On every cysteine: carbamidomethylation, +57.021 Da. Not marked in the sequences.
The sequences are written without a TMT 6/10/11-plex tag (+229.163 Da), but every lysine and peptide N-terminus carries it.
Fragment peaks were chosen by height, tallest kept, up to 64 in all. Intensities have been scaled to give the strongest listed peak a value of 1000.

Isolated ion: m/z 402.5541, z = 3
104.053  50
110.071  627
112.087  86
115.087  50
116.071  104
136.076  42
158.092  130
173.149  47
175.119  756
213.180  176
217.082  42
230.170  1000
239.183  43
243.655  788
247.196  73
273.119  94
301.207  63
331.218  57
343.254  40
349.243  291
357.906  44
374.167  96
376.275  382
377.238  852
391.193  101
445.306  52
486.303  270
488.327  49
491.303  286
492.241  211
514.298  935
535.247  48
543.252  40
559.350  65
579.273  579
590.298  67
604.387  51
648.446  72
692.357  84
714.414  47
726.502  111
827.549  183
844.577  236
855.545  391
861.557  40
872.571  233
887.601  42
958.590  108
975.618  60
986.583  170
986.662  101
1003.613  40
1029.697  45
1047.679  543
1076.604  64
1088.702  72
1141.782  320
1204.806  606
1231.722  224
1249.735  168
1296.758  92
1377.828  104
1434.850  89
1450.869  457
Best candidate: FHLSTTDR
Confidence: almost certain
Runners-up: none close
Modified residues: only the fixed ones
Molecular formula: C50[13C]4H85N14[15N]O16
Mass error: +0.1 ppm
Explained intensity: 46%
Bond coverage: 6 of 7
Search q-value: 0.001
Protein: Serine/threonine-protein phosphatase 2B catalytic subunit gamma isoform (PPP3CC, P48454)
Position in protein: 6-13
Species: Homo sapiens
Marked peaks: H immonium = 110.071 | R-NH3 immonium = 112.087 | y1-NH3 = 158.092 | y1 = 175.119 | tag ion = 230.170 | y2-NH3 = 273.119 | a1 = 349.243 | y3-NH3 = 374.167 | b1 = 377.238 | y3 = 391.193 | a2 = 486.303 | y4 = 492.241 | b2 = 514.298 | y5 = 579.273 | y6 = 692.357 | b4 = 714.414

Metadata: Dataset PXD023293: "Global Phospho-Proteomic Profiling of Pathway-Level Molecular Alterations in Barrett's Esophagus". Source organism: Homo sapiens. Conditions of this sample: material: esophageal biopsy; multiplexed: Barrett's esophagus, paired adjacent normal and non-Barrett's control biopsies. Digestion enzyme: trypsin. The data come from Q Exactive HF-X. Where isotope peaks gave a fragment's charge, it was converted to its singly charged m/z.